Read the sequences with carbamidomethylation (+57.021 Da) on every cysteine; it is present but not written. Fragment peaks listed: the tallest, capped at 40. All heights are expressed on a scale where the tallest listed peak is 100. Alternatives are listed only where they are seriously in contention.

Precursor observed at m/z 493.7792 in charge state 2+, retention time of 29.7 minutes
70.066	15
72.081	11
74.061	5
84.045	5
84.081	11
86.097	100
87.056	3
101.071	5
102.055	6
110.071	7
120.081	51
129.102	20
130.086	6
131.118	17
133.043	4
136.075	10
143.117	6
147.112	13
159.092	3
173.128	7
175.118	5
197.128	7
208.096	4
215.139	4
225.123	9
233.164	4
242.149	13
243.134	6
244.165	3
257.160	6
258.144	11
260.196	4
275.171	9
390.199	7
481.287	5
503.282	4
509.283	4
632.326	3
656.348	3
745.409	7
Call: LQLEIDQK (90%)
Calculated monoisotopic mass: 985.5444 Da
Precursor error: -0.6 ppm
Bond coverage: 6 of 7
Observed mass: 985.544 Da
Matched peaks:
  84.045 imm. E-H2O
  84.081 imm. K-NH3
  86.097 imm. L/I
  101.071 imm. Q
  102.055 imm. E
  129.102 y1-H2O
  130.086 y1-NH3
  147.112 y1
  215.139 internal LE-CO
  225.123 b2-NH3
  242.149 b2
  243.134 internal LE
  257.160 y2-H2O
  258.144 y2-NH3
  275.171 y2
  390.199 y3
  503.282 y4
  632.326 y5
  745.409 y6

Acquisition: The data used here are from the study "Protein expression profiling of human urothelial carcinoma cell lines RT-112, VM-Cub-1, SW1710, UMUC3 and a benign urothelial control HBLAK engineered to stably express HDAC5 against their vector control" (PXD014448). The sample comes from Homo sapiens. Proteins were proteolysed with trypsin. These are HCD spectra acquired on Q Exactive.